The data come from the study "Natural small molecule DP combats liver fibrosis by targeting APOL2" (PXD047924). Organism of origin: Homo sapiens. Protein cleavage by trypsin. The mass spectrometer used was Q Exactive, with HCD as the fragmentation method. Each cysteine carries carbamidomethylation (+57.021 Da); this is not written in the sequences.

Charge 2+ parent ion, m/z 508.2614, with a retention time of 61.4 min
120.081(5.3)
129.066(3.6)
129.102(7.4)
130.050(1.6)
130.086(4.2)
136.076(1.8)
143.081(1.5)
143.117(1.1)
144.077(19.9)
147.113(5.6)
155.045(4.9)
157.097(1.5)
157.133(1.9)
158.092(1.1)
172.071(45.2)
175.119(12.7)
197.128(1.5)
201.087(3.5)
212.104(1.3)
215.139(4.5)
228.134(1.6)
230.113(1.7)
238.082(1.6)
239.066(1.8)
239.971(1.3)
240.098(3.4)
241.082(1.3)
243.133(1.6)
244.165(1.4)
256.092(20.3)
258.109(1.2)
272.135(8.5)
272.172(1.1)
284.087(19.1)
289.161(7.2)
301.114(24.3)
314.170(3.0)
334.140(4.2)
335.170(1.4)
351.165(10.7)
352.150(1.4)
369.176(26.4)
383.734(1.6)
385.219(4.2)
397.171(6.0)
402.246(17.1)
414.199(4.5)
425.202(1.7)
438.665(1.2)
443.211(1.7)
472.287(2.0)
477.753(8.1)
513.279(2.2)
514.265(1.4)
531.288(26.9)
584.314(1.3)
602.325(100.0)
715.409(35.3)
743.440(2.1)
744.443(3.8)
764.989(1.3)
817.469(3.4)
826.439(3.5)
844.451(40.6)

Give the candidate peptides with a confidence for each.
[Carbamyl]-QEIAEINR
Reliability: high, 85%

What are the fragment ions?
175.119 y1 +R, 289.161 y2 +N, 402.246 y3 +I, 531.288 y4 +E, 602.325 y5 +A, 715.409 y6 +I, 844.451 y7 +E, 172.071 b1 +[Carbamyl]-Q, 301.114 b2 +E, 414.199 b3 +I, 158.092 y1-17, 272.135 y2-17, 385.219 y3-17, 513.279 y4-18, 514.265 y4-17, 584.314 y5-18, 826.439 y7-18, 284.087 b2-17, 397.171 b3-17, 144.077 a1, 201.087 int(AE), 215.139 int(EI-28), 228.134 int(IN), 243.133 int(EI), 314.170 int(EIA), 443.211 int(EIAE)

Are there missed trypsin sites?
It has none.

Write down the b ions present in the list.
b1, b2 and b3.

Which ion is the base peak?
Peak at m/z 602.325, assigned y5: the last 5 residues (AEINR), charge 1+.